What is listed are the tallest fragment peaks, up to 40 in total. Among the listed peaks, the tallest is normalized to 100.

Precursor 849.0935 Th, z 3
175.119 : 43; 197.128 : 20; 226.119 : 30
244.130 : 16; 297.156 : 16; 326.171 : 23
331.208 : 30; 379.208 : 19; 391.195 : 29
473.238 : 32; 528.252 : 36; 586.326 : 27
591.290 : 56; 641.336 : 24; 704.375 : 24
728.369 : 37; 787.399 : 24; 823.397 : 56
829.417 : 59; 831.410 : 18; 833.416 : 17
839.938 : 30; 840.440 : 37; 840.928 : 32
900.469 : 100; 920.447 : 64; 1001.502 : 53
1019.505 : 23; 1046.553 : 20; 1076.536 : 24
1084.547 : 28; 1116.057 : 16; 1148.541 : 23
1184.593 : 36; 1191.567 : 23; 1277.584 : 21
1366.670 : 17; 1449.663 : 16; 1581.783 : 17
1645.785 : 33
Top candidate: ADKPVEFLPVTAEM[Oxidation]TATSLHSER, confident
PTMs: oxidation on M14 | Chemical formula: C110H177N29O38S | Theoretical neutral mass: 2544.2530 Da | Precursor error: +2.2 ppm | Intensity explained: 43% | Bond coverage: 12 of 22 | Protein match: 60S ribosomal protein L13 (Esi_0084_0036, D7G7K6) | Position in protein: 159-181 | Protein's organism: Ectocarpus siliculosus | Precursor neutral mass: 2544.259 Da | Order taken from the database: A1-K3, P4-F7, L8-V10, T11-A12, T15-A16, S21-E22
Explained peaks: y1+ (175.119), PV internal (197.128), DK internal (244.130), b3-H2O+ (297.156), PVE internal (326.171), y3+ (391.195), PVEF internal (473.238), y4+ (528.252), PVEFL internal (586.326), y5+ (641.336), y6+ (728.369), b7+ (787.399), y7+ (829.417), y9+ (1001.502), y20++ (1116.057), y10+ (1148.541), y11+ (1277.584), y13+ (1449.663), y15-CH4SO+ (1581.783)

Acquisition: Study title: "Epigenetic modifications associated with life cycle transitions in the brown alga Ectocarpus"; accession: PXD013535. The sample was obtained from Ectocarpus siliculosus. Experimental condition: strain: Ec32; material: histones from isolated nuclei; extract: acid-extracted histones, SDS-PAGE gel band, protease digest. The enzyme used for digestion was trypsin. Acquisition: HCD on Q Exactive HF-X.